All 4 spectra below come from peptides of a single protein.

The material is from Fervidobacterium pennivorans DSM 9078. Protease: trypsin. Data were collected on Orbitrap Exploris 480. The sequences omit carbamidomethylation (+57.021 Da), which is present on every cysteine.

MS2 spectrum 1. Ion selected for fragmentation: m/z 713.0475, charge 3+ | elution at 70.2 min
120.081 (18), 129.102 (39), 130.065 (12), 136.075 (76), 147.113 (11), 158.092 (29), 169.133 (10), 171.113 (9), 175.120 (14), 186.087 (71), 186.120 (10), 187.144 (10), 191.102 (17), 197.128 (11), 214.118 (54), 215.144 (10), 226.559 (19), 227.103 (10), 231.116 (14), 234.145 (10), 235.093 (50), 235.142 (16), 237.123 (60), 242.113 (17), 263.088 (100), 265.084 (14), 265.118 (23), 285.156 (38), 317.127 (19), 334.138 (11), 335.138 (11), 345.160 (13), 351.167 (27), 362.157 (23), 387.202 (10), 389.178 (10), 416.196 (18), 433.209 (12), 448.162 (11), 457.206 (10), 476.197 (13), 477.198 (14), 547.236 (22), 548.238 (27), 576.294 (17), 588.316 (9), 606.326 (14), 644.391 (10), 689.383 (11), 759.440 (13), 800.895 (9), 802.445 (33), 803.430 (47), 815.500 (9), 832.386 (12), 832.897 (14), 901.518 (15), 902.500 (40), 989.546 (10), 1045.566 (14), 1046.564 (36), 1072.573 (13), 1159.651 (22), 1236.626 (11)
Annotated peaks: 147.113 y(1) | 234.145 y(2) | 576.294 y(5) | 689.383 y(6) | 803.430 y(7) | 902.500 y(8) | 1236.626 y(11) | 606.326 b(5) | 802.445 b(7) | 901.518 b(8) | 1072.573 b(10) | 129.102 y(1)-H2O | 389.178 b(3)-NH3 | 588.316 b(5)-H2O | 335.138 internal NGY | 457.206 internal NIND | 136.075 imm Y
Call: KYNLSPVVNGYVNINDISK (0.99)

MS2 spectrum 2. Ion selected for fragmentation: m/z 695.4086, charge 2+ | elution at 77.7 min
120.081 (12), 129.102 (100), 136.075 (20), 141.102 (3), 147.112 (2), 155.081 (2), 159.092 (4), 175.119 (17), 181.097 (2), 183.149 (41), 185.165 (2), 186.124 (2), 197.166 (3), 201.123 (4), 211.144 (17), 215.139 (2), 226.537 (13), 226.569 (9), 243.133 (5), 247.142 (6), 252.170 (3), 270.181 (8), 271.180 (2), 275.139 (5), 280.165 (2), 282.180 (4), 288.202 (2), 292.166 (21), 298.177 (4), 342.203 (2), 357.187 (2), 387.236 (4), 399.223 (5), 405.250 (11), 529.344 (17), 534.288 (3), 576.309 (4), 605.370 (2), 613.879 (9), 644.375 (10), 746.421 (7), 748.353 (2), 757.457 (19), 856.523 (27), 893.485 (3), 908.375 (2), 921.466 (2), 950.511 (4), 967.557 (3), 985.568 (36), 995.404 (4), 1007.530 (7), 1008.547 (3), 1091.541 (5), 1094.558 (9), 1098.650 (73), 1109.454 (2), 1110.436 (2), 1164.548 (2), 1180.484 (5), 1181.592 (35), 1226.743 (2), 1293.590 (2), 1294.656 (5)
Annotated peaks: 175.119 y(1) | 288.202 y(2) | 529.344 y(4) | 644.375 y(5) | 757.457 y(6) | 856.523 y(7) | 985.568 y(8) | 1098.650 y(9) | 1226.743 y(10) | 613.879 y(10)^2+ | 292.166 b(2) | 405.250 b(3) | 534.288 b(4) | 271.180 y(2)-NH3 | 967.557 y(8)-H2O | 605.370 y(10)-NH3^2+ | 275.139 b(2)-NH3 | 387.236 b(3)-H2O | 215.139 internal LE-CO | 243.133 internal LE | 342.203 internal LEV | 136.075 imm Y
Call: YKLEVLDQLIR (0.99)

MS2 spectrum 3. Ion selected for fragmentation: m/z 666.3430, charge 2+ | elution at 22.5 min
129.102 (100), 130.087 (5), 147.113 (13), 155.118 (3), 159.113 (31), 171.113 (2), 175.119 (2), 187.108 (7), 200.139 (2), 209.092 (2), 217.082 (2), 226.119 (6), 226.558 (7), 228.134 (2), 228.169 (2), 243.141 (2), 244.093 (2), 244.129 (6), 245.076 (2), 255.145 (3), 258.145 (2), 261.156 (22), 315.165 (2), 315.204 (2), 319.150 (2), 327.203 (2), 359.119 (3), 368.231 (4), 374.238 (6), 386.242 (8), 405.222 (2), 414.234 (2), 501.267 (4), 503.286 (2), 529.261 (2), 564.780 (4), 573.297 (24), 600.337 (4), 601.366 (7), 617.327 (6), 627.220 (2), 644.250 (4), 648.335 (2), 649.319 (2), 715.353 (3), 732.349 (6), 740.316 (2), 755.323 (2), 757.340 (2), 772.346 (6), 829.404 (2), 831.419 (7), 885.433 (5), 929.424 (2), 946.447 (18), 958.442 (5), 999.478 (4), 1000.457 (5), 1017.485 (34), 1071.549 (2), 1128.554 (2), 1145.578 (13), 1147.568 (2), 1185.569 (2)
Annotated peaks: 147.113 y(1) | 261.156 y(2) | 374.238 y(3) | 503.286 y(4) | 617.327 y(5) | 732.349 y(6) | 831.419 y(7) | 946.447 y(8) | 1017.485 y(9) | 1145.578 y(10) | 573.297 y(10)^2+ | 187.108 b(2) | 315.204 b(3) | 386.242 b(4) | 501.267 b(5) | 600.337 b(6) | 715.353 b(7) | 829.404 b(8) | 958.442 b(9) | 1071.549 b(10) | 1185.569 b(11) | 129.102 y(1)-H2O | 130.087 y(1)-NH3 | 244.129 y(2)-NH3 | 929.424 y(8)-NH3 | 999.478 y(9)-H2O | 1000.457 y(9)-NH3 | 1128.554 y(10)-NH3 | 564.780 y(10)-NH3^2+ | 368.231 b(4)-H2O | 159.113 a(2) | 200.139 internal KA | 228.134 internal IN | 228.169 internal VK | 244.093 internal NE | 315.165 internal KAD | 359.119 internal DNE | 414.234 internal VKAD
Call: SVKADVDNEINK (0.99)

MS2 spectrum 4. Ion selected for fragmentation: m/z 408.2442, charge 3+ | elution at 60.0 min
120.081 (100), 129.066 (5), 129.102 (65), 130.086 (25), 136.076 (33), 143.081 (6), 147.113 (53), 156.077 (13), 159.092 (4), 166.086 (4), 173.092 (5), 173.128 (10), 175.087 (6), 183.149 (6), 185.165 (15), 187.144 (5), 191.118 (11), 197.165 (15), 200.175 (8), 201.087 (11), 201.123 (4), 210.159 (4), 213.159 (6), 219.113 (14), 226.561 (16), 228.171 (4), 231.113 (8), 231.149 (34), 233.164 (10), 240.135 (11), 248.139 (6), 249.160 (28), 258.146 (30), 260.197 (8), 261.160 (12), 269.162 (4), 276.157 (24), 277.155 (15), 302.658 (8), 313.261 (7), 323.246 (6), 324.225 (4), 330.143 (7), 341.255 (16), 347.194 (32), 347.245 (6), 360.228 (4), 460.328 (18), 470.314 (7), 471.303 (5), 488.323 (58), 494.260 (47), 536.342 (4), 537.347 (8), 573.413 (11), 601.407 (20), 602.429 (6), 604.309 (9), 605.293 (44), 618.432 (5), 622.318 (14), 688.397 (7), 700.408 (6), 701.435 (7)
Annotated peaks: 147.113 y(1) | 276.157 y(2) | 347.194 y(3) | 494.260 y(4) | 622.318 y(5) | 228.171 b(2) | 341.255 b(3) | 488.323 b(4) | 601.407 b(5) | 129.102 y(1)-H2O | 130.086 y(1)-NH3 | 258.146 y(2)-H2O | 604.309 y(5)-H2O | 605.293 y(5)-NH3 | 302.658 y(5)-H2O^2+ | 210.159 b(2)-H2O | 323.246 b(3)-H2O | 324.225 b(3)-NH3 | 470.314 b(4)-H2O | 471.303 b(4)-NH3 | 200.175 a(2) | 313.261 a(3) | 460.328 a(4) | 573.413 a(5) | 173.092 internal AE-CO | 185.165 internal VL-CO | 191.118 internal FA-CO | 201.087 internal AE | 213.159 internal VL | 219.113 internal FA | 233.164 internal LF-CO | 261.160 internal LF | 360.228 internal VLF | 120.081 imm F
Call: KVLFIQFAEK (0.99)

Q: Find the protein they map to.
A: PpiC domain-containing protein (Ferpe_0049, H9U9L8).

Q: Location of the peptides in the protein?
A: YKLEVLDQLIR (73-83), KVLFIQFAEK (84-93), SVKADVDNEINK (102-113), KYNLSPVVNGYVNINDISK (221-239).

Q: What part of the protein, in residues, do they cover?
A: Covered residues: 52/328 (16%).